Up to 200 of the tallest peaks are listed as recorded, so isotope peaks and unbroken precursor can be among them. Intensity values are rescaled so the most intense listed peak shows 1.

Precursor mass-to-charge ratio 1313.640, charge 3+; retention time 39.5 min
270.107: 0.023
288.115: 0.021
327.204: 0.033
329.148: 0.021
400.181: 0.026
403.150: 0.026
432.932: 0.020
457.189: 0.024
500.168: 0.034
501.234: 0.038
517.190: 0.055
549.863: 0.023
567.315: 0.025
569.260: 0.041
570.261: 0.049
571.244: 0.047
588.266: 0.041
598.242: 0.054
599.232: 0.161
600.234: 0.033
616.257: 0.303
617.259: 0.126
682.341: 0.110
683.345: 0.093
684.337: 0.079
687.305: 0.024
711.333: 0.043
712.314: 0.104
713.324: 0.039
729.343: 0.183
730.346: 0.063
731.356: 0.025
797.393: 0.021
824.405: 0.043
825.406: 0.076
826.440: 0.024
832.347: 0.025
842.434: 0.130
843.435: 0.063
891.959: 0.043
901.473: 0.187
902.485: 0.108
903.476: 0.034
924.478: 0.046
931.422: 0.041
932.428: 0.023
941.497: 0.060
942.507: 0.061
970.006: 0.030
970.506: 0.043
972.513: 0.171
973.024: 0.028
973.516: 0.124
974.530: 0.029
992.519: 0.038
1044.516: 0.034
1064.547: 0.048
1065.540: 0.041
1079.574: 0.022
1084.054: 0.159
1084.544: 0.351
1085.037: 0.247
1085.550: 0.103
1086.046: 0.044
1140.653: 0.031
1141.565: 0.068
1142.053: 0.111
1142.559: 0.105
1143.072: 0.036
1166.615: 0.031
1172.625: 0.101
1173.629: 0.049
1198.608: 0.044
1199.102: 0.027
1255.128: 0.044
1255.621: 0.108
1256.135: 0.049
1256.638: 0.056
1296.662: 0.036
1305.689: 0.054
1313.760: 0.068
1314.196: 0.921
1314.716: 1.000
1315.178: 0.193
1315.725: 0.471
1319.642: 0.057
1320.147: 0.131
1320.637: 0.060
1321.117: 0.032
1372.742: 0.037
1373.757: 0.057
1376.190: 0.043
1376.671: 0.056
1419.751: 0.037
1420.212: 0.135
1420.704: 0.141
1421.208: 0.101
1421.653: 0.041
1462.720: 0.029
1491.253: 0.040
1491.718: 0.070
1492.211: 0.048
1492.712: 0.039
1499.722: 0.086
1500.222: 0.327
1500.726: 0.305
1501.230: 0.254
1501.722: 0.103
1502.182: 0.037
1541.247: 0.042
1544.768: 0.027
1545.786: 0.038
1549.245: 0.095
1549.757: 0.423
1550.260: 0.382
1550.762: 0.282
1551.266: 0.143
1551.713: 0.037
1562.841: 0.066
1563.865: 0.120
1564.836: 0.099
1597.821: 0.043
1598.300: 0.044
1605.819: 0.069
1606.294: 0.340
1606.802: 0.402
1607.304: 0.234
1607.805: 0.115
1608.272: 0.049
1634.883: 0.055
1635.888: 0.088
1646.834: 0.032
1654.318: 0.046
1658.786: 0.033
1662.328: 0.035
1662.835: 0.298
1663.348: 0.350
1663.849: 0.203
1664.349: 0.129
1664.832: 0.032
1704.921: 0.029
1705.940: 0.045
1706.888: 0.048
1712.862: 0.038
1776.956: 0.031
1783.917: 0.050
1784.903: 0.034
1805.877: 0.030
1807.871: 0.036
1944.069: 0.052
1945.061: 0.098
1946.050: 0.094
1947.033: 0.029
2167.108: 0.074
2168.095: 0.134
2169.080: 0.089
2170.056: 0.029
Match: DTADNVIIVC(+57.02)SIENLDPMGVHTGDSITVAPAQTLTDR, 99%
Elemental formula: C165H272N46O61S2; Calculated monoisotopic mass: 3937.9037 Da; Backbone bonds with an ion: 19 of 36; Source protein: Carbamoyl phosphate synthase large chain (carB, Q1D6Y8); Position in protein: 223-259; Precursor neutral mass: 3937.898 Da
Assignments: 901.473 is y8, 972.513 is y9, 1172.625 is y11, 1372.742 is y13, 1544.768 is y15, 891.959 is y17^2+, 970.006 is y19^2+, 2167.108 is y21, 1084.054 is y21^2+, 1141.565 is y22^2+, 1255.128 is y24^2+, 1319.642 is y25^2+, 1376.190 is y26^2+, 1499.722 is y28^2+, 1549.245 is y29^2+, 1605.819 is y30^2+, 1662.328 is y31^2+, 288.115 is b3, 403.150 is b4, 517.190 is b5, 616.257 is b6, 729.343 is b7, 842.434 is b8, 941.497 is b9, 270.107 is b3-H2O, 500.168 is b5-NH3, 598.242 is b6-H2O, 599.232 is b6-NH3, 711.333 is b7-H2O, 712.314 is b7-NH3, 824.405 is b8-H2O, 825.406 is b8-NH3, 924.478 is b9-NH3, 1658.786 is b32-H2O^2+, 588.266 is a6, 327.204 is int NVI, 329.148 is int DNV, 400.181 is int ADNV, 600.234 is b6-NH3 iso1, 617.259 is b6 iso1, 713.324 is b7-NH3 iso1, 730.346 is b7 iso1, 731.356 is b7 iso2, 843.435 is b8 iso1, 942.507 is b9 iso1, 970.506 is y19^2+ iso1, 973.516 is y9 iso1, 1173.629 is y11 iso1, 1255.621 is y24^2+ iso1, 1320.147 is y25^2+ iso1, 1373.757 is y13 iso1, 2168.095 is y21 iso1, 2169.080 is y21 iso2

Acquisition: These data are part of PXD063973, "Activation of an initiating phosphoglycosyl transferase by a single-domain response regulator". organism=Myxococcus xanthus DK 1622. Cleavage enzyme: trypsin. Instrument used: Orbitrap Exploris 480. Fragmentation used: HCD.